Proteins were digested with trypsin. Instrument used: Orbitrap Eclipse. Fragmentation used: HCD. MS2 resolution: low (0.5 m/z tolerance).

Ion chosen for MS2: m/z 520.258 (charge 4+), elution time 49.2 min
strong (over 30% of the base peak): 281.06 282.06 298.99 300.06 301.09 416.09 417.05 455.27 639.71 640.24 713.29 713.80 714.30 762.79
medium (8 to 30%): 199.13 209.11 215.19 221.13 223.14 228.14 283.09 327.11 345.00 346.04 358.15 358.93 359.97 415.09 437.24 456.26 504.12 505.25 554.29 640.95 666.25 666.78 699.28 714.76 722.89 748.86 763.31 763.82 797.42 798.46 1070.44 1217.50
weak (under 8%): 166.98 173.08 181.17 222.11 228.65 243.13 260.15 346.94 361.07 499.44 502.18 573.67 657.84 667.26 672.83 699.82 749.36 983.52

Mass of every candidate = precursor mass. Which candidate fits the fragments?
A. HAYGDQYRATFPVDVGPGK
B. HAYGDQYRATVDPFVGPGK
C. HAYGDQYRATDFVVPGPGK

C

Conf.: 0.99
Annotated peaks:
358.15	y4
455.27	y5
228.14	y5++
554.29	y6
327.11	y7++
209.11	b2
215.19	b4++
640.24	b11++
713.80	b12++
762.79	b13++
437.24	y5-H2O
181.17	a2
456.26	y5 M+1